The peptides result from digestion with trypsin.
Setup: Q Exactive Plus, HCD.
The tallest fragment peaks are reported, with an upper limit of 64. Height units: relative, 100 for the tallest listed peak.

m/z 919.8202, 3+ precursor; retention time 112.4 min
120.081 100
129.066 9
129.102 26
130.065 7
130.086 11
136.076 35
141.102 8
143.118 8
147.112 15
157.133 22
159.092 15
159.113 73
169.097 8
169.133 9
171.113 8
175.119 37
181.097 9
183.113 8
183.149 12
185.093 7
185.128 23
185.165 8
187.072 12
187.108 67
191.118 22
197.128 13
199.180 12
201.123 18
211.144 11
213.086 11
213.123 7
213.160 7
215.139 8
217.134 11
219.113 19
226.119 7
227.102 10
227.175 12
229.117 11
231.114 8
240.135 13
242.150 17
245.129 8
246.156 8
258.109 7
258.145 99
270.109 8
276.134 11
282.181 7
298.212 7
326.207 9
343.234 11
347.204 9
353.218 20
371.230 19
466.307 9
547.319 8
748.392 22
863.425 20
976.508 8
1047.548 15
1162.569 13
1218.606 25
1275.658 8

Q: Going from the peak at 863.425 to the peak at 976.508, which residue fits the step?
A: The observed gap, 113.083, agrees with the residue mass of leucine or isoleucine (L/I), 113.084.

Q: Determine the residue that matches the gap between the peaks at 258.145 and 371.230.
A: Here the gap is 113.085, a match for leucine or isoleucine (L/I) with its residue mass of 113.084.

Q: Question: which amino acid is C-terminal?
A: Arginine, R.

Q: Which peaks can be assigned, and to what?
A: imm F = 120.08, b3 = 258.15, a2 = 159.11, b2 = 187.11, y1 = 175.12, AL internal = 185.13, AL-CO internal = 157.13, y7 = 748.39, y8 = 863.43, b4-H2O = 353.22, b4 = 371.23, SL internal = 201.12, LQ internal = 242.15, y10 = 1047.55, y11 = 1162.57, b3-H2O = 240.14, LT-H2O internal = 197.13, LL internal = 227.18, LL-CO internal = 199.18, DA internal = 187.07, a4 = 343.23, ID internal = 229.12, QF internal = 276.13, y3 = 347.20, b5-H2O = 466.31, b2-H2O = 169.10, y2 = 246.16, y9 = 976.51, SL-H2O internal = 183.11, y12 = 1275.66, LT internal = 215.14, y5 = 547.32, VA-CO internal = 143.12, VA internal = 171.11, ALL internal = 298.21, PS internal = 185.09

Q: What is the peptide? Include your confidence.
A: SVALLQFTPSHGMLIDAIDNSSLTAR
Assignment confidence: 90%